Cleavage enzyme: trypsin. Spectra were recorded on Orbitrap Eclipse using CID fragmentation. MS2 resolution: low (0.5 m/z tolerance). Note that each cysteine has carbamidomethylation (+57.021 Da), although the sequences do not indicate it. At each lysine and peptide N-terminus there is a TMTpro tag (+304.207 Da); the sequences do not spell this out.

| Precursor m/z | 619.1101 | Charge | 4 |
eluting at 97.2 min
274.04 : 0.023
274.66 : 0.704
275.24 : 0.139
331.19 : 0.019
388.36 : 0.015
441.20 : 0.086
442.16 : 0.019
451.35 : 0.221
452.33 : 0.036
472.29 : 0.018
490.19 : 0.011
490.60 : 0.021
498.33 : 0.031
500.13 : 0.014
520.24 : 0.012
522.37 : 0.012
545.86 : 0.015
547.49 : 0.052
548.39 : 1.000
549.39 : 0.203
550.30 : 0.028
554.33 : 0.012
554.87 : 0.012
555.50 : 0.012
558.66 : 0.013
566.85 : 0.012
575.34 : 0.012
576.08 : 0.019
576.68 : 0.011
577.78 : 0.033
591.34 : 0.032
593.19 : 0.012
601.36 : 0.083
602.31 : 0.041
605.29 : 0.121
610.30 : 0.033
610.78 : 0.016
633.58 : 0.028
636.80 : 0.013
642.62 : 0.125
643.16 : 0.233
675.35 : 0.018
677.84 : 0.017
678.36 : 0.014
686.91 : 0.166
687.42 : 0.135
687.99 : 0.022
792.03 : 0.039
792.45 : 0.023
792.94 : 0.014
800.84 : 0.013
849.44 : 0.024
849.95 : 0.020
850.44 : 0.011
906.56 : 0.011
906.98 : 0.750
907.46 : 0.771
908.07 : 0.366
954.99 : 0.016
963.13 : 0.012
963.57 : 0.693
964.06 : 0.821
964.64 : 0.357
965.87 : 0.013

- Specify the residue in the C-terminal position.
  Lysine (K)

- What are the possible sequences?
  LPELLTHTYPLDDLPK
Certainty: 0.98
Other candidates: none close

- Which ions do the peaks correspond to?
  [(274.66, "y2²⁺"), (451.35, "y1"), (452.33, "y1 iso1"), (548.39, "y2"), (549.39, "y2 iso1"), (605.29, "b8²⁺"), (686.91, "b9²⁺"), (792.03, "b11²⁺"), (849.44, "b12²⁺"), (907.46, "b13²⁺"), (963.57, "b14²⁺")]

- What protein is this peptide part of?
  Putative Zinc-containing dehydrogenase (KY5_6962, A0A291QJI8), residues 332 to 347.

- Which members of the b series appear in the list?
  b8, b9, b11, b12, b13 and b14.

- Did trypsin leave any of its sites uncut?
  Count: 0.